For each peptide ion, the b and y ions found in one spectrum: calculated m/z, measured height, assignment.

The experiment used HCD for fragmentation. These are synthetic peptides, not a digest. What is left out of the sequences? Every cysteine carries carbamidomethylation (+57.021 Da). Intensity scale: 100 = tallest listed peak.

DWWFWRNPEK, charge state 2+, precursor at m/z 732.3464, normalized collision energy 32
147.113	48 [y1]
302.114	85 [b2]
373.208	38 [y3]
488.193	21 [b3]
488.754	17 [y7^2+]
581.793	80 [y8^2+]
643.352	26 [y5]
674.833	74 [y9^2+]
829.432	71 [y6]
976.500	100 [y7]
1091.485	31 [b7]
1162.579	57 [y8]

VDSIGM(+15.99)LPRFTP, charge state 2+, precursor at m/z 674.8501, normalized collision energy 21
116.071	22 [y1]
215.103	7 [b2]
217.118	7 [y2]
302.135	11 [b3]
415.219	8 [b4]
472.240	2 [b5]
520.288	2 [y4]
524.286	3 [y9^2+]
566.795	6 [b10^2+]
567.802	15 [y10^2+]
617.318	100 [b11^2+]
619.276	5 [b6]
625.316	4 [y11^2+]
730.425	11 [y6]
732.360	16 [b7]
877.460	8 [y7]
934.482	46 [y8]
985.514	3 [b9]
1047.566	5 [y9]
1132.582	6 [b10]
1134.598	8 [y10]
1233.630	28 [b11]
1249.625	2 [y11]

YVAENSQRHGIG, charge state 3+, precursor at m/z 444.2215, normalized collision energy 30
189.123	4 [y2]
263.139	17 [b2]
383.204	8 [y4]
434.723	24 [y8^2+]
499.244	13 [y9^2+]
534.763	100 [y10^2+]
584.297	29 [y11^2+]
667.363	10 [y6]
754.395	14 [y7]
868.438	19 [y8]

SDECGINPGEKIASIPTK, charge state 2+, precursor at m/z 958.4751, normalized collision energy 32
147.113	9 [y1]
203.066	4 [b2]
248.160	10 [y2]
332.109	7 [b3]
345.213	100 [y3]
458.297	7 [y4]
492.139	6 [b4]
545.329	7 [y5]
549.161	15 [b5]
570.835	3 [y11^2+]
616.366	10 [y6]
627.856	7 [y12^2+]
662.245	15 [b6]
712.909	5 [y14^2+]
729.451	4 [y7]
776.288	9 [b7]
792.924	8 [y15^2+]
986.588	2 [y9]
1043.609	4 [y10]
1059.405	4 [b10]
1140.662	43 [y11]
1254.705	20 [y12]
1300.584	3 [b12]
1371.621	3 [b13]
1424.811	3 [y14]
1458.653	3 [b14]
1571.737	5 [b15]

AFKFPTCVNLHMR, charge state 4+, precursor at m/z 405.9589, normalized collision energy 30
175.119	38 [y1]
219.113	27 [b2]
222.113	4 [y3^2+]
306.159	47 [y2]
335.676	8 [y5^2+]
376.520	6 [y9^3+]
385.211	6 [y6^2+]
443.218	59 [y3]
465.226	31 [y7^2+]
494.276	30 [b4]
515.750	27 [y8^2+]
556.302	38 [y4]
564.276	99 [y9^2+]
637.810	42 [y10^2+]
670.345	100 [y5]
769.414	47 [y6]
929.444	48 [y7]
951.476	4 [b8]
1030.492	40 [y8]

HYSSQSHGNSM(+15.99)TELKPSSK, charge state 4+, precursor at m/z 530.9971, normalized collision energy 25
147.113	18 [y1]
301.130	36 [b2]
330.208	34 [y6^2+]
414.175	35 [b7^2+]
418.230	48 [y4]
477.901	15 [y13^3+]
499.707	9 [b9^2+]
543.223	21 [b10^2+]
546.325	13 [y5]
607.620	88 [y17^3+]
616.741	16 [b11^2+]
647.819	48 [y12^2+]
658.959	31 [b18^3+]
659.409	30 [y6]
661.974	100 [y18^3+]
731.786	31 [b13^2+]
788.328	32 [b14^2+]

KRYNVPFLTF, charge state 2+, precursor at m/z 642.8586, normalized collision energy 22
166.086	6 [y1]
267.134	38 [y2]
285.203	1 [b2]
379.719	1 [b6^2+]
380.218	5 [y3]
453.253	9 [b7^2+]
509.795	66 [b8^2+]
560.319	100 [b9^2+]
562.310	2 [b4]
624.339	32 [y5]
661.378	42 [b5]
758.431	3 [b6]
905.499	16 [b7]
1000.514	1 [y8]
1018.583	44 [b8]
1119.631	3 [b9]
1156.615	2 [y9]

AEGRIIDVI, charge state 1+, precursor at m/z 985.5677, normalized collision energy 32
201.087	5 [b2]
414.210	15 [b4]
527.294	3 [b5]
640.378	5 [b6]
728.466	1 [y6]
755.405	100 [b7]
785.488	38 [y7]
854.473	11 [b8]

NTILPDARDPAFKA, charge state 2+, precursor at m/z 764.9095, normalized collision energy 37
216.098	60 [b2]
218.150	26 [y2]
329.182	45 [b3]
365.218	10 [y3]
533.308	22 [y5]
544.280	13 [y10^2+]
875.473	82 [y8]
996.511	21 [b9]
1087.553	100 [y10]
1200.637	35 [y11]
1313.721	16 [y12]